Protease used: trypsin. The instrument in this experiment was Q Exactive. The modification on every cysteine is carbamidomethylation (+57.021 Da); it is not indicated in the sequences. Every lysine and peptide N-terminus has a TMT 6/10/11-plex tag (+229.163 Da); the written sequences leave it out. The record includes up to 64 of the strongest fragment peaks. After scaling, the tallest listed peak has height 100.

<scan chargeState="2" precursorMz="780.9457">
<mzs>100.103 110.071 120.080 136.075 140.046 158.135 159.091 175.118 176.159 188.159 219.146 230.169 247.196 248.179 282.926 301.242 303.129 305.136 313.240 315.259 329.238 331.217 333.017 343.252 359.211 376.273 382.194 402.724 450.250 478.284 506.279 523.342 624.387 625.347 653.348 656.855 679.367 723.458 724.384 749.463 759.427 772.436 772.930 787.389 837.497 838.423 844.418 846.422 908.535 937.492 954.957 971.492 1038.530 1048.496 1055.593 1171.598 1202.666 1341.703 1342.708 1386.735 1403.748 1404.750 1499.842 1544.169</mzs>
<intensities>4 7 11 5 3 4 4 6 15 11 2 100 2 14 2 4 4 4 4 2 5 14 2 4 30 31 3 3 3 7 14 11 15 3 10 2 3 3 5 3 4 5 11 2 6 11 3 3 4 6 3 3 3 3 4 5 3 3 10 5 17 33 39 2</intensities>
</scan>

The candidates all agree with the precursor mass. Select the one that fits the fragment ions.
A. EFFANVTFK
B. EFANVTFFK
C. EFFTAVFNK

A, i.e. EFFANVTFK.

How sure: 99%
Ion assignments: y1 = 376.273, y2 = 523.342, y3 = 624.387, y4 = 723.458, y5 = 837.497, y6 = 908.535, y7 = 1055.593, y8 = 1202.666, b1 = 359.211, b2 = 506.279, b3 = 653.348, b4 = 724.384, b5 = 838.423, b6 = 937.492, b7 = 1038.530, a1 = 331.217, a2 = 478.284, a3 = 625.347, precursor-NH3²⁺ = 772.436, Imm-F = 120.080, cleaved tag = 230.169